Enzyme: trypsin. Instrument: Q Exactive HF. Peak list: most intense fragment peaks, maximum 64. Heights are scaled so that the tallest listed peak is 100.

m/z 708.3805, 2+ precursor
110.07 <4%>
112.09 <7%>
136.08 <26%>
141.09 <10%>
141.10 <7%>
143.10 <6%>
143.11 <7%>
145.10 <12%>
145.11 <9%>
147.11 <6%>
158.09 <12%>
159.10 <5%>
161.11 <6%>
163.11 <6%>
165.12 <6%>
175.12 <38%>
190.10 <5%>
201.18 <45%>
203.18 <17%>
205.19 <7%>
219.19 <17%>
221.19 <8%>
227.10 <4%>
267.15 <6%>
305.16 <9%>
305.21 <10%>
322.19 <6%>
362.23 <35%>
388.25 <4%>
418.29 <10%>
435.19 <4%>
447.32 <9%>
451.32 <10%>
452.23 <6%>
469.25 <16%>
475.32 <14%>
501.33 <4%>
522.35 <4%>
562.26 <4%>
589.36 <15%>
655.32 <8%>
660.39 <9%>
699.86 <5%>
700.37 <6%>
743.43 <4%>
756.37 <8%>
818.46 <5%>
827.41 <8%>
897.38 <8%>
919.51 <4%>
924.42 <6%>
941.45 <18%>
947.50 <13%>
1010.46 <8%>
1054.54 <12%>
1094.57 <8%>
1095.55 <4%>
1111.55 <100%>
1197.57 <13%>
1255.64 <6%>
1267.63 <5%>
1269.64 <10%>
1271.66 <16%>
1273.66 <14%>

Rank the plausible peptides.
(+304.21)-GLNATGEFFR, near certain

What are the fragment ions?
- 112.09: imm(R-NH3)
- 158.09: y1-NH3
- 175.12: y1
- 305.16: y2-NH3
- 305.21: intact tag
- 322.19: y2
- 362.23: b1
- 435.19: TGEF internal
- 447.32: a2
- 452.23: y3-NH3
- 469.25: y3
- 475.32: b2
- 589.36: b3
- 655.32: y5
- 660.39: b4
- 699.86: parent-NH3²⁺
- 700.37: parent-NH3²⁺ M+1
- 743.43: b5-H2O
- 756.37: y6
- 818.46: b6
- 827.41: y7
- 919.51: a7
- 924.42: y8-NH3
- 941.45: y8
- 947.50: b7
- 1054.54: y9
- 1094.57: b8